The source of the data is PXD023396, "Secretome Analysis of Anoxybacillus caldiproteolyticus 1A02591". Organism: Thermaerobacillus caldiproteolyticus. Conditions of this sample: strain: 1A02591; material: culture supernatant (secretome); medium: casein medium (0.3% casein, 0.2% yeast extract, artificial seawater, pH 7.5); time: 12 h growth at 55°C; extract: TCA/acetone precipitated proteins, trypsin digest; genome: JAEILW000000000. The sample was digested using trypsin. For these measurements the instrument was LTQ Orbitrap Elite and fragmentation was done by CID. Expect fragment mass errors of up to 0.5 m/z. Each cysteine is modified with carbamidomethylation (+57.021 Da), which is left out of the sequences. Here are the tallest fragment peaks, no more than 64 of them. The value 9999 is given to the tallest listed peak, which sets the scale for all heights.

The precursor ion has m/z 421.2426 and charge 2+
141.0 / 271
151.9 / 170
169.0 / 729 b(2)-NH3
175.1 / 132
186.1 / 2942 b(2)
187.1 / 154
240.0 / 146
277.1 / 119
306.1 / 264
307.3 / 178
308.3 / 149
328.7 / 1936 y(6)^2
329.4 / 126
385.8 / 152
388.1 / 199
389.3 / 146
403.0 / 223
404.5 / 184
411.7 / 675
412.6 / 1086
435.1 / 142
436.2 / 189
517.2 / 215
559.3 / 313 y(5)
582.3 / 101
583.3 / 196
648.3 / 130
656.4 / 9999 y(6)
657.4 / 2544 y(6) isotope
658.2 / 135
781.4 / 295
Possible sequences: {"ANPGLLEK": "confident"}
Mods: none; Molecular formula: C37H64N10O12; Monoisotopic mass: 840.4705 Da; Precursor mass error: +0.2 ppm; Bond coverage: 2 of 7; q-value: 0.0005; Protein match: Ribosome-recycling factor (frr, A0A7V9Z4P4); Position in protein: 32-39; Taxon: Thermaerobacillus caldiproteolyticus; Stretches of unproven order: A1-N2, G4-K8